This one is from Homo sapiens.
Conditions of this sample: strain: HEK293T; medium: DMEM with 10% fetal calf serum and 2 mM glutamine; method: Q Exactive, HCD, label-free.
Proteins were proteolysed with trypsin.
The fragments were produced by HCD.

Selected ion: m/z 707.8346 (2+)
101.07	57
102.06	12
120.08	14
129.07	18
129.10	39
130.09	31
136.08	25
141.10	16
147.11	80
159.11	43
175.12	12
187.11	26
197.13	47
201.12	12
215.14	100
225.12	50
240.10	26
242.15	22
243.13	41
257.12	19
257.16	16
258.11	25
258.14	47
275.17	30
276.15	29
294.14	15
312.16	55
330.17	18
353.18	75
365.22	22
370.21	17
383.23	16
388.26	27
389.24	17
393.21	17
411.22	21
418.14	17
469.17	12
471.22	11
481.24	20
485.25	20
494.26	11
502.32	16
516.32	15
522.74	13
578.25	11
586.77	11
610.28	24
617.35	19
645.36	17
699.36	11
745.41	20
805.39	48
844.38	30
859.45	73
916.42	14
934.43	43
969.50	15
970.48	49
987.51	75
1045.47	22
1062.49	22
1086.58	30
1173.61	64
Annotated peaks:
y1 147.11
b3 353.18
Imm-Q 101.07
b2 225.12
y6 805.39
a2 197.13
y2-NH3 258.14
y7 934.43
y1-H2O 129.10
y1-NH3 130.09
y2 275.17
y3 388.26
b5 610.28
y8 1062.49
y8-NH3 1045.47
b4 481.24
LQQ internal 370.21
QEC[+57.0215] internal 418.14
y5 645.36
y2-H2O 257.16
y4 516.32
y7-H2O 916.42
y8-H2O++ 522.74
Imm-E 102.06
y9-H2O++ 586.77
Suggested sequence: [-17.0265]-QLQQEC[+57.0215]EQLQK (confidence 0.99)
Monoisotopic mass: 1413.6558 Da
Precursor mass error: -0.8 ppm
Bond coverage: 9 of 10
Source protein: Serine/threonine-protein kinase SIK3 (SIK3, Q9Y2K2)
Residues: 650-660
Taxon: Homo sapiens
Observed mass: 1413.655 Da
Likely interfering peptide: ELSVQNQDLIEK/2 at m/z 708.37, with b2 243.13, y2 276.15, b3 330.17, y3 389.24, y4 502.32, y5 617.35, y6 745.41, y7 859.45, y8 987.51, y9 1086.58, y10 1173.61